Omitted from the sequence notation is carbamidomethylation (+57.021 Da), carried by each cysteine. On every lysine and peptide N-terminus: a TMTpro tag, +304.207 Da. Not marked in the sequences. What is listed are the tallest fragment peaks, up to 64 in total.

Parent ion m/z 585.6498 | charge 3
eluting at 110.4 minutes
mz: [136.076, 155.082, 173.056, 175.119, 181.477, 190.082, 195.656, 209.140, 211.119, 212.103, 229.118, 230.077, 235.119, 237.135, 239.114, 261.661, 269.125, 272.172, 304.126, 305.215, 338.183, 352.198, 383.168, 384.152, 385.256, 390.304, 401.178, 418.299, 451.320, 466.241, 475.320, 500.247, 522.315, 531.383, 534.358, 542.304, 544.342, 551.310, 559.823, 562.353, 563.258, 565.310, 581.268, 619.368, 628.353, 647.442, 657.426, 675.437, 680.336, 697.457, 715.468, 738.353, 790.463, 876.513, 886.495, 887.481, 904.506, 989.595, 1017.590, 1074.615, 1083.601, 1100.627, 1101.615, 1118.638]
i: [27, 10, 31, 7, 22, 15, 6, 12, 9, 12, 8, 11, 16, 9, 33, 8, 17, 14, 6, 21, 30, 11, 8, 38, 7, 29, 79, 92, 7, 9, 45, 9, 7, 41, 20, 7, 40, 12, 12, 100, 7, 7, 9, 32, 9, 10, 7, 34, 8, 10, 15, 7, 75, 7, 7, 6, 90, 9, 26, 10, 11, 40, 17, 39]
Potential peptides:
1) IGSLDNITHVPGGGN, probability 0.99
Elemental formula: C69[13C]7H124N20[15N]2O25; Cleavages seen: 12 of 14; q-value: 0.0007; Order not fixed by the main ion series: G14-N15
Interpreted peaks:
- 155.082: int. PG
- 173.056: y2-NH3
- 190.082: y2
- 209.140: int. HV-CO
- 211.119: int. TH-CO
- 212.103: int. PGG
- 229.118: int. LD
- 230.077: y3-NH3
- 237.135: int. HV
- 239.114: int. TH
- 269.125: int. PGGG
- 304.126: y4
- 305.215: intact tag
- 338.183: int. THV
- 352.198: int. ITH
- 384.152: y5-NH3
- 390.304: a1
- 401.178: y5
- 418.299: b1
- 466.241: int. NITH
- 475.320: b2
- 500.247: y6
- 534.358: a3
- 544.342: b3-H2O
- 562.353: b3
- 628.353: b9 2+
- 647.442: a4
- 657.426: b4-H2O
- 675.437: b4
- 738.353: y8
- 790.463: b5
- 876.513: a6
- 886.495: b6-H2O
- 887.481: b6-NH3
- 904.506: b6
- 989.595: a7
- 1017.590: b7
- 1100.627: b8-H2O
- 1101.615: b8-NH3
- 1118.638: b8

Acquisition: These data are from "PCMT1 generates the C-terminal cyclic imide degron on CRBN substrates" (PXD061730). The study's record names Homo sapiens and Mus musculus. Recorded for this sample: run type: fraction series; material: hippocampus; tmt channels: wild type and Crbn knockout mice (4 each); fraction: 10. Proteins were digested with trypsin. The spectra come from Orbitrap Eclipse, and fragmentation was by HCD.